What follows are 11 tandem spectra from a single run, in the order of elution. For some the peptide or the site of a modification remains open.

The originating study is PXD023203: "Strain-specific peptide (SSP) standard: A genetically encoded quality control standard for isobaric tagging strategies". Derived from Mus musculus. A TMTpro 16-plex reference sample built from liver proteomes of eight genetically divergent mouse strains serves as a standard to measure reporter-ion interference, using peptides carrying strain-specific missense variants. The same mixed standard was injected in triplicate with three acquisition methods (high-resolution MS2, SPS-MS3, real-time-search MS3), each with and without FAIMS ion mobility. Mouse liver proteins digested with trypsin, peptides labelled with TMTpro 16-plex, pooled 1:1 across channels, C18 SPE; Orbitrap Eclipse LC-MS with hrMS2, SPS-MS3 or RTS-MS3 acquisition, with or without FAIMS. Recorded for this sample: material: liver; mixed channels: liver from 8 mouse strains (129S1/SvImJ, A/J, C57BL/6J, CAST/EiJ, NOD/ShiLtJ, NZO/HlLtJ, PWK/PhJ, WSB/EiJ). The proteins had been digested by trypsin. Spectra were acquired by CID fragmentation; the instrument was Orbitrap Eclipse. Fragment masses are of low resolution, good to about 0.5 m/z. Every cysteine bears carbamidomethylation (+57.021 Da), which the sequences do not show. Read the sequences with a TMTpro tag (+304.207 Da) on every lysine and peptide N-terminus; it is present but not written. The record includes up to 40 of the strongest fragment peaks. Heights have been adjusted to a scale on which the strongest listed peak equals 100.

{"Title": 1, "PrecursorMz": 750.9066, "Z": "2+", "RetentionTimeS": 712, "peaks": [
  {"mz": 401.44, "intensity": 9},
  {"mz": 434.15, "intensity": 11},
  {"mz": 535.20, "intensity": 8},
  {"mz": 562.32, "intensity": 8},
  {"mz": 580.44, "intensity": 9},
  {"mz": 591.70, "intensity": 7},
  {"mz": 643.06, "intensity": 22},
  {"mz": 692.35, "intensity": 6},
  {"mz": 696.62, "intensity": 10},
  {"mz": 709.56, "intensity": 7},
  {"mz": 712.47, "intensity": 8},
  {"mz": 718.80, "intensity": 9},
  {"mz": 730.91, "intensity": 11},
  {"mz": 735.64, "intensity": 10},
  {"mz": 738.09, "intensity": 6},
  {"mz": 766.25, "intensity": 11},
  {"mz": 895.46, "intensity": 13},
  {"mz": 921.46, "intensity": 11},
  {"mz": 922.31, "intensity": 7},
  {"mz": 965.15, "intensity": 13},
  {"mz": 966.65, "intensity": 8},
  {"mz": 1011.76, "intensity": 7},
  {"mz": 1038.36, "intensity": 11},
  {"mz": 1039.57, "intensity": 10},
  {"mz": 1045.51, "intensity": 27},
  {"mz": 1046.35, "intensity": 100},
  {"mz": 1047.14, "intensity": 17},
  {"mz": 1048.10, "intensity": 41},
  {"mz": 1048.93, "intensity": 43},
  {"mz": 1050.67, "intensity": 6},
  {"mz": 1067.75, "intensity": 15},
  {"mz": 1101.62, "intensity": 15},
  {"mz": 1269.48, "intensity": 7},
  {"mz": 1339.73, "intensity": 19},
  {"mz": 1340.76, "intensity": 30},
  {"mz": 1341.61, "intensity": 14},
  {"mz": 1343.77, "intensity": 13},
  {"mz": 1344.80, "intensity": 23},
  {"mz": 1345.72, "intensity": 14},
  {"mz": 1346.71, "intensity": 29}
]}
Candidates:
1. ETAEGEEK 0.90
Annotated peaks: 580.44: y2; 709.56: y3; 766.25: y4; 895.46: y5; 966.65: y6; 1067.75: y7; 434.15: b1; 535.20: b2; 921.46: b6; 562.32: y2-H2O; 692.35: y3-NH3; 922.31: b6 isotope

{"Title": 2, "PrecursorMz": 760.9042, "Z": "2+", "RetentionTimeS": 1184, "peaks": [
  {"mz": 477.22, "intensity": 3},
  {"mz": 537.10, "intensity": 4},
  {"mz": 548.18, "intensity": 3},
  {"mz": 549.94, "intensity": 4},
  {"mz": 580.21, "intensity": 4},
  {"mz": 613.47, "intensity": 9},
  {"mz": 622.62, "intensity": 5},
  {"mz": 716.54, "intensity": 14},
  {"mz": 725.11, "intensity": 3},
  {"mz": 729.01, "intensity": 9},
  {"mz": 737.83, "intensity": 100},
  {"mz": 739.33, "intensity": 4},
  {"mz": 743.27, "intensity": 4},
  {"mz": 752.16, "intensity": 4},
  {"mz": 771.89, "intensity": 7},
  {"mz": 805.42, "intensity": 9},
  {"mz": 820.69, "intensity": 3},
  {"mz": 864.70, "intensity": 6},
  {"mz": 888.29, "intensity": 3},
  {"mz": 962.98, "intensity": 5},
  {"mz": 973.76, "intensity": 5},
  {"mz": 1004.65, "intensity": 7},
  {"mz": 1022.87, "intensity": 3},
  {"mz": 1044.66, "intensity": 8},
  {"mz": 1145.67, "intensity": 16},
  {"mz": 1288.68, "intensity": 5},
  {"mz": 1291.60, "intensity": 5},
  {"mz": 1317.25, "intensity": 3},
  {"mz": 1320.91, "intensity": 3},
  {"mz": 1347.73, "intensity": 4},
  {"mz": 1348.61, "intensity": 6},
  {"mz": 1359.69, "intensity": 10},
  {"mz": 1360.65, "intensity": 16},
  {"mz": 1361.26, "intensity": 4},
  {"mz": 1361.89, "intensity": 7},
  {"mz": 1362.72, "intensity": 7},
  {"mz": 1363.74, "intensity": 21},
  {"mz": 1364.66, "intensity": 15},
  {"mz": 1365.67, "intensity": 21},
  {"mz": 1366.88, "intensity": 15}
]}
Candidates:
1. ATAQEAQS[Formyl]LGGR 0.35
Annotated peaks: 716.54: y7; 1044.66: y10; 1145.67: y11; 805.42: b5; 1004.65: b7; 752.16: parent-H2O++

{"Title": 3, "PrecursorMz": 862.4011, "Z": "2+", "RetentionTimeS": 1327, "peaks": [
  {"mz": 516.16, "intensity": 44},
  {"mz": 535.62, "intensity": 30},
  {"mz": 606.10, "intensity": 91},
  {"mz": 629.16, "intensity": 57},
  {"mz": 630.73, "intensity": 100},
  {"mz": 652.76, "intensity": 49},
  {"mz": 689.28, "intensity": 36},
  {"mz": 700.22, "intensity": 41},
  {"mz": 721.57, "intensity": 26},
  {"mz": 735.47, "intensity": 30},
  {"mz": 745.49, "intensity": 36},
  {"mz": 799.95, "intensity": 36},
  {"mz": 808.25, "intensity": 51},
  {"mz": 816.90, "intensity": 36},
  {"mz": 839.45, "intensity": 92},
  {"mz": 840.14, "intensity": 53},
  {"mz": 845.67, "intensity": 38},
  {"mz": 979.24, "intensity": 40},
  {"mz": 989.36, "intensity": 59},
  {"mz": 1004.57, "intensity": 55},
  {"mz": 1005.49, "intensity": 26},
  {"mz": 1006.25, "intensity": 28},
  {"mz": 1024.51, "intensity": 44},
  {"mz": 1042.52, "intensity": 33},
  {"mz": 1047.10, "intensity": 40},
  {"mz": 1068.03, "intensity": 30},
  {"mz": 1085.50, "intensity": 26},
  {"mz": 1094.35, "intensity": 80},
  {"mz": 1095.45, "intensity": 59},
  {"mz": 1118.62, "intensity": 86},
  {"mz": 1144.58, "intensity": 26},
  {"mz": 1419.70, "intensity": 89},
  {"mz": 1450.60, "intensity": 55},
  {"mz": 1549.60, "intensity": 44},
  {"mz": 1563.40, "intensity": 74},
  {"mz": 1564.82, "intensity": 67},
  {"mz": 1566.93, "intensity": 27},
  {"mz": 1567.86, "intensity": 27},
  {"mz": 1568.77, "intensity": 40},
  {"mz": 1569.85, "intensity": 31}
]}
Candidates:
1. GEDEEDN[Deamidated]NLEVR 0.95
2. GEDEEDNN[Deamidated]LEVR 0.05
Too few site-determining ions to place the modification firmly.
Annotated peaks under the best match: 516.16: y4; 745.49: y6; 989.36: y8; 1118.62: y9; 606.10: b3; 735.47: b4; 979.24: b6; 1094.35: b7; 1450.60: b10; 1549.60: b11; 1095.45: b7 isotope

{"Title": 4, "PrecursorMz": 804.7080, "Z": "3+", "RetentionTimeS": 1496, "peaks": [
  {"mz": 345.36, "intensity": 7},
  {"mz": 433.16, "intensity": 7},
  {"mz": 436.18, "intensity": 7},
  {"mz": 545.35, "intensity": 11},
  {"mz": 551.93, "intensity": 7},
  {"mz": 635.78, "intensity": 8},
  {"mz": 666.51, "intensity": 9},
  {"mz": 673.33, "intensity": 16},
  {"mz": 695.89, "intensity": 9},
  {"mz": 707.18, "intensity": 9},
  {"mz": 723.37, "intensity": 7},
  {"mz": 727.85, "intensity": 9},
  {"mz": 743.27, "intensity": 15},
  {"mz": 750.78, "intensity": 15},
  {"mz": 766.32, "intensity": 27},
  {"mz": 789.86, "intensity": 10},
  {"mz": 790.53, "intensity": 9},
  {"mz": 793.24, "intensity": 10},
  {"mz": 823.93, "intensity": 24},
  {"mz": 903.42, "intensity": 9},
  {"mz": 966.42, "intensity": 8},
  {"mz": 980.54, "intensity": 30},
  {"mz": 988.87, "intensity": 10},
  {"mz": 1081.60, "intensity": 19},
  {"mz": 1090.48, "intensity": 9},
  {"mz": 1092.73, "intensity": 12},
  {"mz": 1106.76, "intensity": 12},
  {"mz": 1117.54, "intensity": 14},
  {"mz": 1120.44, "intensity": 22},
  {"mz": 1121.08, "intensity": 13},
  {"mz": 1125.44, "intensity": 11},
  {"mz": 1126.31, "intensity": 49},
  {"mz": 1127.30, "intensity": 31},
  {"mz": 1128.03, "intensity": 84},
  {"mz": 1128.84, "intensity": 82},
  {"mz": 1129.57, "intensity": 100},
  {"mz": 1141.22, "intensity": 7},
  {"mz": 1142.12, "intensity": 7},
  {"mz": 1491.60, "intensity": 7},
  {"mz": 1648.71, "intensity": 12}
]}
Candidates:
1. MQNDSAENETAEGEEK plus a sodium ion in place of a proton (+21.982 Da), site not determined 0.40
Annotated peaks: 766.32: y4; 966.42: y6; 988.87: y15++; 436.18: b1; 793.24: b4; 673.33: b9++; 823.93: b12++; 433.16: y1-H2O; 750.78: b11-H2O++ or b11-NH3++

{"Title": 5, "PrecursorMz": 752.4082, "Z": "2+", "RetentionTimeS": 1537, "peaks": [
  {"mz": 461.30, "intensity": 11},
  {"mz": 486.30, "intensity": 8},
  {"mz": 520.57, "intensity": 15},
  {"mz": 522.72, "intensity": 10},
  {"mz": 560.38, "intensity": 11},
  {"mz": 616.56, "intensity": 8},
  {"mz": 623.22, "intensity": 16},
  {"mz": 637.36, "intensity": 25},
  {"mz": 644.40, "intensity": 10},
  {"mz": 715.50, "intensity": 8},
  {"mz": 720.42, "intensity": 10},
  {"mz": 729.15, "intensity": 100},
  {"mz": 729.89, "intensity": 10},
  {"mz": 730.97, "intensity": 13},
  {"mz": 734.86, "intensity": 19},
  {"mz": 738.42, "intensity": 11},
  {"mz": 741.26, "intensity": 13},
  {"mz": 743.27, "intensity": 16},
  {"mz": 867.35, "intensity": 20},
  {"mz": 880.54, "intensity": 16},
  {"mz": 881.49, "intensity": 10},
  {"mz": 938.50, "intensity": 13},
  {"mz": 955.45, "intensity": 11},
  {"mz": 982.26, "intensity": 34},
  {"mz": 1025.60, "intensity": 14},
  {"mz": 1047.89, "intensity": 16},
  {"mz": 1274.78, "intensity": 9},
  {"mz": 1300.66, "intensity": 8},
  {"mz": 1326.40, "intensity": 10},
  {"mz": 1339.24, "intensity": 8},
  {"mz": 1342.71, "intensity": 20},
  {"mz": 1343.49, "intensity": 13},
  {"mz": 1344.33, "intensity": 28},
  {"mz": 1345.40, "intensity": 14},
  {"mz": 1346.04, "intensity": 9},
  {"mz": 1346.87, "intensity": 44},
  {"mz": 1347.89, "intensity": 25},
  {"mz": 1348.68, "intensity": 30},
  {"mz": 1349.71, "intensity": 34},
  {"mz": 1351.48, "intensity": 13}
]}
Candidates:
1. SSSAPVAS[Formyl]PNVR 0.35
Annotated peaks: 867.35: y8; 938.50: y9; 1025.60: y10; 637.36: b4; 461.30: b2-H2O; 743.27: parent-H2O++

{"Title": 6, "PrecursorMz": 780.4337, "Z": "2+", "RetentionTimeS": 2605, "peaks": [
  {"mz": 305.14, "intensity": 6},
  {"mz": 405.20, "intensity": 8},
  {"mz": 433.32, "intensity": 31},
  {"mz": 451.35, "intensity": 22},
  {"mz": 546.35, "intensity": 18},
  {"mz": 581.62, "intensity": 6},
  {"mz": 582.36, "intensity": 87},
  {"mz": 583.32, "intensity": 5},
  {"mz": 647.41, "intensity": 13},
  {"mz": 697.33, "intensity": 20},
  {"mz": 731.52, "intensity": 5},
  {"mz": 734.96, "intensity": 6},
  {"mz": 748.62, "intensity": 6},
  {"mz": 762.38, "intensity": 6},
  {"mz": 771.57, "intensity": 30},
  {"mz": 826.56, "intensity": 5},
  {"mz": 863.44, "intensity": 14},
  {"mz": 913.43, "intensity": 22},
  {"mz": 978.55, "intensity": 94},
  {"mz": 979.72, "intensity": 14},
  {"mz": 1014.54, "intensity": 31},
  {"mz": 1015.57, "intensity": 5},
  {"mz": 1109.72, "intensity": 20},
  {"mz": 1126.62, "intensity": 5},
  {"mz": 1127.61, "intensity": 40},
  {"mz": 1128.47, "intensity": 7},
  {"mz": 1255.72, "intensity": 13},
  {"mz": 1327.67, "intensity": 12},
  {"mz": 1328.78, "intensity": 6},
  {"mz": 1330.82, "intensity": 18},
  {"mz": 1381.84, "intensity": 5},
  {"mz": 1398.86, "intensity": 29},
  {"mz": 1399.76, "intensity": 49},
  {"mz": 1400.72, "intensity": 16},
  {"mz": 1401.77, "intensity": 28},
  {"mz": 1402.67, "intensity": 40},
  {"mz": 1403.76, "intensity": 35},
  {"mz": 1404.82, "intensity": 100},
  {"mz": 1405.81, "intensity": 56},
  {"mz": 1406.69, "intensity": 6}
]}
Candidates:
1. QLTSEDMK 0.99
Annotated peaks: 451.35: y1; 582.36: y2; 697.33: y3; 826.56: y4; 913.43: y5; 1014.54: y6; 1127.61: y7; 433.32: b1; 546.35: b2; 647.41: b3; 863.44: b5; 978.55: b6; 1109.72: b7 or y7-H2O; 771.57: parent-H2O++; 583.32: y2 isotope; 979.72: b6 isotope; 1015.57: y6 isotope; 1128.47: y7 isotope

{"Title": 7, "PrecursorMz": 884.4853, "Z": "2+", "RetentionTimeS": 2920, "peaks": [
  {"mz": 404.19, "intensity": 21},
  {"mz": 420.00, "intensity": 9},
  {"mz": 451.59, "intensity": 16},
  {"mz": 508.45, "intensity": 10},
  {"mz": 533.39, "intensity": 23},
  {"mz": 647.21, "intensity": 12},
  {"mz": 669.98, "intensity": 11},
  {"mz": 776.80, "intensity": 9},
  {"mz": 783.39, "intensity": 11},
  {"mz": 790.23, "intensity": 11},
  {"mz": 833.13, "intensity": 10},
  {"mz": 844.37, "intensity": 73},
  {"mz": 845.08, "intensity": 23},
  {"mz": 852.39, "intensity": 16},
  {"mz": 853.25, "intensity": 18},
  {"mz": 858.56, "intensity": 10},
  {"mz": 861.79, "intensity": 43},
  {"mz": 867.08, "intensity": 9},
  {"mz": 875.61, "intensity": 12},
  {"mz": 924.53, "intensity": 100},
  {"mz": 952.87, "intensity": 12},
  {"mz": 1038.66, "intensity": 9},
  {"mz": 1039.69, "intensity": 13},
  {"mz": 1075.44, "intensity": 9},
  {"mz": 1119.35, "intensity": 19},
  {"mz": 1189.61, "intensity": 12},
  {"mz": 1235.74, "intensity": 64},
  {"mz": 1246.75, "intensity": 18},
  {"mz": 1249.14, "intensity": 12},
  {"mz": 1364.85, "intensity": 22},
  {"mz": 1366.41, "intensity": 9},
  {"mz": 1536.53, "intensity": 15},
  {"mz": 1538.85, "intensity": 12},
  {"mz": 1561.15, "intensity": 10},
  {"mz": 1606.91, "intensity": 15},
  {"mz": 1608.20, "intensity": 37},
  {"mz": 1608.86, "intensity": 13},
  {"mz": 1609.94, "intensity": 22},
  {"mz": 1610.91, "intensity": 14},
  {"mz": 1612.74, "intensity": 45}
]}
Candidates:
1. VEPVDAS[Formyl]GTEK 0.50
2. VEPVDASGT[Formyl]EK 0.40
Too few site-determining ions to place the modification firmly.
Annotated peaks under the best match: 451.59: y1; 924.53: y6; 1039.69: y7; 1235.74: y9; 1364.85: y10; 404.19: b1; 533.39: b2; 844.37: b5; 875.61: parent-H2O++

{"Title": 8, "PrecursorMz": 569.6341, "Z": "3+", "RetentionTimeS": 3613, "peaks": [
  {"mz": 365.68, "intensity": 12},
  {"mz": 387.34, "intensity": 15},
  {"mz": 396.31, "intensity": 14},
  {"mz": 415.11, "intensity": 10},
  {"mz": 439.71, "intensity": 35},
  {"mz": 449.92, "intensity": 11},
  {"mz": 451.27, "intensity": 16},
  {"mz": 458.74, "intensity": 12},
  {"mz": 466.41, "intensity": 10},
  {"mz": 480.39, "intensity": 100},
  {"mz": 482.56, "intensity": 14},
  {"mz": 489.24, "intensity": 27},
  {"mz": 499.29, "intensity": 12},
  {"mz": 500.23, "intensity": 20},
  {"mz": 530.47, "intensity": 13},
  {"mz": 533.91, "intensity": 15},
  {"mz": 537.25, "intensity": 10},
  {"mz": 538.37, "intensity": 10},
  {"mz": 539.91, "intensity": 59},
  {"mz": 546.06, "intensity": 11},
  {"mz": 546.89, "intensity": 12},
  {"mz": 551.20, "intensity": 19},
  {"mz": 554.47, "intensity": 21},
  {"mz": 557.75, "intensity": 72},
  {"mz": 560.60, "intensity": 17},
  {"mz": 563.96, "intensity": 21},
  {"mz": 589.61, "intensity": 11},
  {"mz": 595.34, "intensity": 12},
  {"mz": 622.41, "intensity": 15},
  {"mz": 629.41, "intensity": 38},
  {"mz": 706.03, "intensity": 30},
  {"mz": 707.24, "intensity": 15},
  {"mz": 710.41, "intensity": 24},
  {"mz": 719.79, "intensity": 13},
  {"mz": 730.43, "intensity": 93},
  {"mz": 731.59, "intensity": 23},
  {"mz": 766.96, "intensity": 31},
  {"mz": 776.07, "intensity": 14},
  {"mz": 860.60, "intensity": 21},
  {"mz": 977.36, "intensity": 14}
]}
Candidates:
1. GLNSDSVTEET[Dehydrated]LR 0.45
2. GLNSDSVTEE[Dehydrated]TLR 0.20
3. GLNSDSVTE[Dehydrated]ETLR 0.20
Too few site-determining ions to place the modification firmly.
Annotated peaks under the best match: 500.23: y4; 629.41: y5; 730.43: y6; 365.68: y6++; 415.11: y7++; 458.74: y8++; 439.71: b6++; 977.36: b7; 489.24: b7++; 539.91: b8++; 710.41: b11++; 766.96: b12++; 480.39: b7-H2O++; 595.34: b9-H2O++; 563.96: parent-H2O+++; 731.59: y6 isotope

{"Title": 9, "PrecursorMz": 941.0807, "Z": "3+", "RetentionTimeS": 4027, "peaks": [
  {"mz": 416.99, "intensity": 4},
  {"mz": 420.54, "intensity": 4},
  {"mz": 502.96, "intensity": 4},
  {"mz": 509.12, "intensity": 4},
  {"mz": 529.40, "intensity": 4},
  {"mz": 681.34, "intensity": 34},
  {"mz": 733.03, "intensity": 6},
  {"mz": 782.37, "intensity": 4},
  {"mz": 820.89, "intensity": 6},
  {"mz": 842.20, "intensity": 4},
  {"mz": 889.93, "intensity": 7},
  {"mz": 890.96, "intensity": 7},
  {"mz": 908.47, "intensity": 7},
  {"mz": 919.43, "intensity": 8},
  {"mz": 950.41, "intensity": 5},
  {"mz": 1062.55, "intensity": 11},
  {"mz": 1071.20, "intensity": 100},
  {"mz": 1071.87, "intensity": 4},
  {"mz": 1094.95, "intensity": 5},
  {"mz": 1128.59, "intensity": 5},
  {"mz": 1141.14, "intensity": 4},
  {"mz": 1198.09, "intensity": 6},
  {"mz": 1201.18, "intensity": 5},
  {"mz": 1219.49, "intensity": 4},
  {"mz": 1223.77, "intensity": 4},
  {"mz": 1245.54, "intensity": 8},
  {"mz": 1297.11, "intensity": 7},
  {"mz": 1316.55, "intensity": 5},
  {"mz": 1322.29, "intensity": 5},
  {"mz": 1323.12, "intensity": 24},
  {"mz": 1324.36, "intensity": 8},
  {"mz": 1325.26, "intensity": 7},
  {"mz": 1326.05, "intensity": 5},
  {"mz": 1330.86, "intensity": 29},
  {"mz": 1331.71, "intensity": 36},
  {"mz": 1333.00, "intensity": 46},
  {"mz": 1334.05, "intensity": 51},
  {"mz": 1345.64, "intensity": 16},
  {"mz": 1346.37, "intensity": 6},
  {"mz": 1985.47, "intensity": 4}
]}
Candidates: unidentified

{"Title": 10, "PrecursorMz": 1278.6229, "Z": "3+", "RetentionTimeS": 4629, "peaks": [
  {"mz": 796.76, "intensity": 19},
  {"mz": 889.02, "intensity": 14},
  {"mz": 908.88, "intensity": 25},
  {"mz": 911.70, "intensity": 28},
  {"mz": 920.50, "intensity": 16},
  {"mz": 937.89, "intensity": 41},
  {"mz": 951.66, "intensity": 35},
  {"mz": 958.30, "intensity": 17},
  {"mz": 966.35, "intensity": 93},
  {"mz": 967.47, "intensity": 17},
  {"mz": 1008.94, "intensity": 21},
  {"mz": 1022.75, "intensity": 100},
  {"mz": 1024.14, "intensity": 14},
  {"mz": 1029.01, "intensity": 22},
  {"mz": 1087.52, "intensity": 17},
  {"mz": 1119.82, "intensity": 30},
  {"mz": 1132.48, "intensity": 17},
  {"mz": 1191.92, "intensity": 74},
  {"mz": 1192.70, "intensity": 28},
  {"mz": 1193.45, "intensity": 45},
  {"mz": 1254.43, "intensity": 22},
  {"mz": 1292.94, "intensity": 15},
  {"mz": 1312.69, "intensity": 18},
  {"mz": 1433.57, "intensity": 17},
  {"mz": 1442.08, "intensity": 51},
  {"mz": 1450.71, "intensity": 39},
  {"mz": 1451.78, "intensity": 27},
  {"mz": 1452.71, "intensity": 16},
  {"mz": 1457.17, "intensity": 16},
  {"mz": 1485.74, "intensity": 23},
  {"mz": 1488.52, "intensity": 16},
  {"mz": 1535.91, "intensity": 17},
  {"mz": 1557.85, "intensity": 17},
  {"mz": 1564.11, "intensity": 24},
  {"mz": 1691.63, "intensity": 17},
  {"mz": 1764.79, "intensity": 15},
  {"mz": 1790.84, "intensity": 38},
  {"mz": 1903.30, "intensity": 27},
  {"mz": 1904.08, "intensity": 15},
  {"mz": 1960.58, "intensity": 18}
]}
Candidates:
1. EETGTEPADSEPLELGGPGAGPEQEEQSAGQK at M+1 0.90
Annotated peaks: 796.76: y12++; 937.89: y16++; 966.35: y17++; 1022.75: y18++; 1087.52: y19++; 1191.92: y21++; 1442.08: y26++; 951.66: b6; 1119.82: b8; 1450.71: b11; 1903.30: b15; 1564.11: b28++; 1254.43: b23-H2O++; 1451.78: b11 isotope

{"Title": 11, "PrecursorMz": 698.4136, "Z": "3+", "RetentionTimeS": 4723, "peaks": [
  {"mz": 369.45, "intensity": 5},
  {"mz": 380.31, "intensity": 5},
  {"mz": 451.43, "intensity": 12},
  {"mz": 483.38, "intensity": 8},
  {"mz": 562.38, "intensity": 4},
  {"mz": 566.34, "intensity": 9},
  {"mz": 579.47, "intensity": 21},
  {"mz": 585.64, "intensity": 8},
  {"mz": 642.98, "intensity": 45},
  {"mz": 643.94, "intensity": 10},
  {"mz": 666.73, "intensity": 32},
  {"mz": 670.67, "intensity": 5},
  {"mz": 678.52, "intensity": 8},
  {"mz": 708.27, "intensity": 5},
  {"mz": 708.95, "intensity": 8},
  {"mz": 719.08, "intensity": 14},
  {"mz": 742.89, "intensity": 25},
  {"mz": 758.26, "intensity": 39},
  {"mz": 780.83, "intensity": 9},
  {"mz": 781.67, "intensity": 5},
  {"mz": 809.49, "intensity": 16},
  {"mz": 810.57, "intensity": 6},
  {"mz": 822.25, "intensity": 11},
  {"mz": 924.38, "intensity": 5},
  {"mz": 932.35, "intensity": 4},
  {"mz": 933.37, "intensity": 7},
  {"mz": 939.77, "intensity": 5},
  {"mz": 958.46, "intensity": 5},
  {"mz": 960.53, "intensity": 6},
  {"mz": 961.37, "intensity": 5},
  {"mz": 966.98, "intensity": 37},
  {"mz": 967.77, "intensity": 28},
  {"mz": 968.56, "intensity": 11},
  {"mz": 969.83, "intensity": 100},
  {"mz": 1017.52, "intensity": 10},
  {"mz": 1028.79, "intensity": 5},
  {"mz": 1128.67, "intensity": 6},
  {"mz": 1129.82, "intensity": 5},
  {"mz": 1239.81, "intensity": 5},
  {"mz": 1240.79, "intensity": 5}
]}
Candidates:
1. KVEGFDMVQK 0.99
Annotated peaks: 451.43: y1; 579.47: y2; 678.52: y3; 809.49: y4; 1128.67: y7; 369.45: b1++; 483.38: b3++; 585.64: b5++; 642.98: b6++; 758.26: b8++; 822.25: b9++; 562.38: y2-NH3; 810.57: y4 isotope; 1129.82: y7 isotope